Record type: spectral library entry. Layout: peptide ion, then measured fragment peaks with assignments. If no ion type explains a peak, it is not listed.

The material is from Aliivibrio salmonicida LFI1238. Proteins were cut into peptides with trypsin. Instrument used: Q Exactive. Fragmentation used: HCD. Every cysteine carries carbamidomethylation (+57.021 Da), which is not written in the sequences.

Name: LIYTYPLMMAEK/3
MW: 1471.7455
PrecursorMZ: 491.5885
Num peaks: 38
102.055 7 E immonium
104.053 20 M immonium
129.102 29 y1-18
130.086 16 y1-17
136.076 100 Y immonium
147.113 24 y1
173.092 4 int(AE-28)
175.090 4 int(MA-28)
183.149 19 int(PL-28)
199.180 50 a2
201.087 6 int(AE)
203.085 6 int(MA)
211.144 16 int(PL)
227.175 24 b2
235.093 7 int(MM-28)
237.123 16 int(YT-28)
245.132 4 int(LM)
247.107 14 int(YT-18)
249.160 6 int(IY-28)
258.145 15 y2-18
263.088 9 int(MM)
265.118 11 int(YT)
276.155 12 y2
277.155 7 int(IY)
332.127 5 int(MAE)
334.125 8 int(MMA)
342.184 8 int(PLM)
347.192 21 y3
360.191 13 int(IYT-18)
378.202 4 int(IYT)
390.238 5 b3
410.209 5 y7^2
473.275 11 b4-18
478.233 20 y4
609.273 27 y5
636.338 7 b5-18
722.357 10 y6
819.408 12 y7
Est. probability: 0.99